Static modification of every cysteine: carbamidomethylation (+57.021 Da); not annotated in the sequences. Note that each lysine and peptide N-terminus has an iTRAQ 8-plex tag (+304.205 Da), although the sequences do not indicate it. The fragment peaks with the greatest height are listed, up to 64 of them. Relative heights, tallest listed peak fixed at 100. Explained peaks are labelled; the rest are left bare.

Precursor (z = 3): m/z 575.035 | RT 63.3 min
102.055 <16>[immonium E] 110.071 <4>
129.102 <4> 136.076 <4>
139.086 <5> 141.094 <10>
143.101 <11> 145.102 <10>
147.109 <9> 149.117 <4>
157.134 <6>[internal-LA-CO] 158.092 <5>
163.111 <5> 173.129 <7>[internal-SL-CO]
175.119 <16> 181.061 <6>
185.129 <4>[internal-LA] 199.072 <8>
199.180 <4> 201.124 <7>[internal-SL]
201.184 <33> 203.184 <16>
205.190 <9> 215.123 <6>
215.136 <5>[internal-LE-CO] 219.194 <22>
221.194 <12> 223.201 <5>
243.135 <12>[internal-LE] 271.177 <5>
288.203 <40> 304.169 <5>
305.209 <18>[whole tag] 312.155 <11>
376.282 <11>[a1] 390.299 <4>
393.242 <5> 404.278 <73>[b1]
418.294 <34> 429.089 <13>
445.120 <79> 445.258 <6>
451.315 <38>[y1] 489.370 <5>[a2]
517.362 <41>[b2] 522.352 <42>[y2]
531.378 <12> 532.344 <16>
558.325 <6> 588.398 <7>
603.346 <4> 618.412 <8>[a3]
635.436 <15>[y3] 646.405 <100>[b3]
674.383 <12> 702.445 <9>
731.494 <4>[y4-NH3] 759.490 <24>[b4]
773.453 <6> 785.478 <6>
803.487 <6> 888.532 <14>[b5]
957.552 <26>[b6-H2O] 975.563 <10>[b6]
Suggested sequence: VLELESLLAK [high]
PTMs: only the fixed ones
Chemical formula: C65[13C]14H139N17[15N]2O22
Bonds covered: 9 of 9
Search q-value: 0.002
Protein match: Hamartin (Tsc1, Q9Z136)
Protein positions: 909-918
Precursor neutral mass: 1722.083 Da
Order taken from the database: none

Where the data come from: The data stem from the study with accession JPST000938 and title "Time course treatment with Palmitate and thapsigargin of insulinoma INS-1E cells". The sample analysed here came from Rattus rattus. Sample conditions: material: INS-1E insulinoma cells; strain: INS-1E. Protease: trypsin. Data were collected with HCD fragmentation on LTQ Orbitrap Velos.